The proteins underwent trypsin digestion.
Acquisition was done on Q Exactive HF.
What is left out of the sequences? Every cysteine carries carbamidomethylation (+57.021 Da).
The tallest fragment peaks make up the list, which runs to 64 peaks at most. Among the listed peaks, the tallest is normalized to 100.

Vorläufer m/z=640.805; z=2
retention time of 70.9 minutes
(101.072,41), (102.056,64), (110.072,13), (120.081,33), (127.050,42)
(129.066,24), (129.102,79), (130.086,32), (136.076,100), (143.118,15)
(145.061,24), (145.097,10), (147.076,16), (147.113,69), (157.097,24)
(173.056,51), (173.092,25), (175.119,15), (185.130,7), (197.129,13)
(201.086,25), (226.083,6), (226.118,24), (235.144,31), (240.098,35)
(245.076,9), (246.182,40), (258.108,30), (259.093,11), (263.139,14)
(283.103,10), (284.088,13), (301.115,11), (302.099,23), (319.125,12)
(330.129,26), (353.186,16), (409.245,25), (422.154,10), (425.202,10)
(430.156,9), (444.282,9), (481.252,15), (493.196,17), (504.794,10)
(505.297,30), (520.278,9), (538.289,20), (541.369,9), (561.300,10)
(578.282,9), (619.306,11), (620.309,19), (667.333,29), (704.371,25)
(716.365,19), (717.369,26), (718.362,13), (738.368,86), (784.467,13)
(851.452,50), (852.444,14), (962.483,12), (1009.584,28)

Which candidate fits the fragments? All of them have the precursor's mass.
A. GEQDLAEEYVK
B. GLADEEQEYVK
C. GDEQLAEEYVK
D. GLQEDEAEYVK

Which one? C, GDEQLAEEYVK.

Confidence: 0.99
Peak identities:
imm(Y): 136.076
y6: 738.368
y1-H2O: 129.102
y1: 147.113
imm(E): 102.056
b2: 173.056
y7: 851.452
imm(Q): 101.072
y2: 246.182
y1-NH3: 130.086
y5: 667.333
AEE internal: 330.129
y3: 409.245
a2: 145.061
b3: 302.099
y4: 538.289
AEEY internal: 493.196
y8-H2O²⁺: 481.252
b3-H2O: 284.088
y8-NH3: 962.483
EEY internal: 422.154
b4: 430.156
y4-H2O: 520.278